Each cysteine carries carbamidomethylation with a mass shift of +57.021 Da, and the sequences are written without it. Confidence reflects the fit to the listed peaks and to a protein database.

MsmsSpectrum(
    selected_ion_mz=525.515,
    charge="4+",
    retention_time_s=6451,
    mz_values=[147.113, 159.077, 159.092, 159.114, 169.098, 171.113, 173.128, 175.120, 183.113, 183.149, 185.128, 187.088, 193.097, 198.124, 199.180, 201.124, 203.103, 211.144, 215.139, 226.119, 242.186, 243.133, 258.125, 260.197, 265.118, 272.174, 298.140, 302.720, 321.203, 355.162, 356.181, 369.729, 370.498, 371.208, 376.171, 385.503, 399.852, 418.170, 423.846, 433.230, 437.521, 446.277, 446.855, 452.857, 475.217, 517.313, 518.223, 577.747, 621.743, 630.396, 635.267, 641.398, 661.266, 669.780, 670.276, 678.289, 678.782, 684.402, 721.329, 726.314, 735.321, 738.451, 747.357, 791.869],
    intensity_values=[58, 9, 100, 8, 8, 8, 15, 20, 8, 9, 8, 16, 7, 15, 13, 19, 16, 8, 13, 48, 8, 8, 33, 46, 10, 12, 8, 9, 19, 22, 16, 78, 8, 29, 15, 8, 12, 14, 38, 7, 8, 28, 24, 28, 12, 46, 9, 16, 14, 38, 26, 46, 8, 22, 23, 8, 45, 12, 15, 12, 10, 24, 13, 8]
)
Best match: PQEYNGGRDHDSIIAWLK, confident
Modifications: none
Theoretical neutral mass: 2098.0232 Da
Matched intensity: 59%
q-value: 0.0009
Measured neutral mass: 2098.031 Da
Stretches of unproven order: P1-Q2, N5-H10
Assignments:
147.113 → y1
260.197 → y2
446.277 → y3
517.313 → y4
630.396 → y5
226.119 → b2
355.162 → b3
518.223 → b4
577.747 → b10^2+
385.503 → b10^3+
635.267 → b11^2+
423.846 → b11^3+
678.782 → b12^2+
452.857 → b12^3+
735.321 → b13^2+
791.869 → b14^2+
242.186 → y2-H2O
669.780 → b12-H2O^2+
670.276 → b12-NH3^2+
726.314 → b13-H2O^2+
198.124 → a2
173.128 → internal-SI-CO
183.113 → internal-SI-H2O
185.128 → internal-IA
201.124 → internal-SI
258.125 → internal-AW
371.208 → internal-IAW
159.092 → immonium W

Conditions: Species listed for the study: Caenorhabditis elegans and Homo sapiens. Enzyme used for proteolysis: trypsin. The instrument in this experiment was Q Exactive HF; ions were fragmented by HCD.